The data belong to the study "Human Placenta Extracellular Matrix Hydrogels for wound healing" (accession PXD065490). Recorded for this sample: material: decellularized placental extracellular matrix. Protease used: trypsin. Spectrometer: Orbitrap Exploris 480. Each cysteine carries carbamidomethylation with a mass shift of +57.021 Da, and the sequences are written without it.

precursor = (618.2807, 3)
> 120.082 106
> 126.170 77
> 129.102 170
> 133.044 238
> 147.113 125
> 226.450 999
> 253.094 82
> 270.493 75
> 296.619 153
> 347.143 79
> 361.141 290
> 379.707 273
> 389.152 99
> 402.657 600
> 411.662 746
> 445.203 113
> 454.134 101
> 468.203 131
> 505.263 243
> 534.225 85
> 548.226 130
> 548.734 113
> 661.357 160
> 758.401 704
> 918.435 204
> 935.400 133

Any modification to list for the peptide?
No, there is none to report.

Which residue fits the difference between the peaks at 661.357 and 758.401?
The interval measures 97.044 and matches proline (P), residue mass 97.053.

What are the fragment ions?
y1-18 = 129.102 | Imm-C(cam) = 133.044 | y1 = 147.113 | b2 = 253.094 | b5(2+) = 296.619 | b6(2+) = 361.141 | y8(2+) = 379.707 | b7-18(2+) = 402.657 | b7(2+) = 411.662 | b8(2+) = 468.203 | y5 = 505.263 | b9(2+) = 548.226 | y7 = 661.357 | y8 = 758.401 | y9 = 918.435 | b8 = 935.400

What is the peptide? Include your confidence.
HDAMHETLCPGVTDAAK (prob. 0.99)

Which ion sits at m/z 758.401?
The peak at m/z 758.401 is the ion y8, which here means the last 8 residues (PGVTDAAK), charge 1+.

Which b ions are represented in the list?
b2, b5, b6, b7, b8 and b9.

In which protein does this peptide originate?
Collagen alpha-3(VI) chain (COL6A3, P12111), residues 1817 to 1833.